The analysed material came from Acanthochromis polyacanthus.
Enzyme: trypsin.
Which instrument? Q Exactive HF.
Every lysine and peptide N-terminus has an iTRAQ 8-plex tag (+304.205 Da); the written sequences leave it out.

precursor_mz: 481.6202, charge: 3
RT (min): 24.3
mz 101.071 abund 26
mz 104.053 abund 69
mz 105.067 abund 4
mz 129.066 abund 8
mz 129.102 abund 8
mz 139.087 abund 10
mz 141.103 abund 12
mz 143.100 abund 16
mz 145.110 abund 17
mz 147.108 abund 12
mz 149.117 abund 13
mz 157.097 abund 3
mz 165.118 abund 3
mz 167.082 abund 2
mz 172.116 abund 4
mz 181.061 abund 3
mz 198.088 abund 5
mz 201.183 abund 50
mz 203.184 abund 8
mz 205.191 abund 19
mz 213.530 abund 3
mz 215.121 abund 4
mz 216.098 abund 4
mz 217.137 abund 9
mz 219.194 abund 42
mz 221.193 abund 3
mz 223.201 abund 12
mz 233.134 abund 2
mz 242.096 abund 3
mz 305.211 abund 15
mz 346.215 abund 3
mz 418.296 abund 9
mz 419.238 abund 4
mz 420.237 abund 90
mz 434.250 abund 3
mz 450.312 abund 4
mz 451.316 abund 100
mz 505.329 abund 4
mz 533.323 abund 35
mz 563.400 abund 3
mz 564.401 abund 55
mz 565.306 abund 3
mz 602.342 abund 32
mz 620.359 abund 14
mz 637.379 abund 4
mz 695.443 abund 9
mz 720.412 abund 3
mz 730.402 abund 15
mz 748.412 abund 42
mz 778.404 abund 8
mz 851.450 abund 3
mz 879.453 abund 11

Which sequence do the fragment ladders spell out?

The precursor ion at m/z 481.6202 carries charge 3+, so its neutral mass is 1441.839 Da.

y series read C-terminus first; origin at water plus a proton (19.018):
y1 451.316: +432.298 = K(+304.21)
y2 564.401: +113.085 = L/I
y3 695.443: +131.042 = M
Step from the last y ion to MH+: 747.40 = an open gap

b ladder, read from the N-terminal end, beginning with a proton (1.007):
b1 420.237: +419.230 = D with the terminal +304.21
b2 533.323: +113.086 = L/I
b3 620.359: +87.036 = S
b4 748.412: +128.053 = Q
b5 879.453: +131.041 = M
Between the last b ion and the whole peptide (MH+ - H2O): 545.38 = a gap that may be K(+304.21) + L/I (this step gives no order)

Peptide matched to the spectrum: DLSQMLK, computed mass 1441.842 Da. These steps cannot tell L from I.

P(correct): 0.99
Ion assignments: 101.071 [Q immonium], 104.053 [M immonium], 198.088 [int SQ-H2O], 216.098 [int SQ], 305.211 [intact tag], 420.237 [b1], 451.316 [y1], 505.329 [a2], 533.323 [b2], 564.401 [y2], 602.342 [b3-H2O], 620.359 [b3], 695.443 [y3], 720.412 [a4], 730.402 [b4-H2O], 748.412 [b4], 879.453 [b5]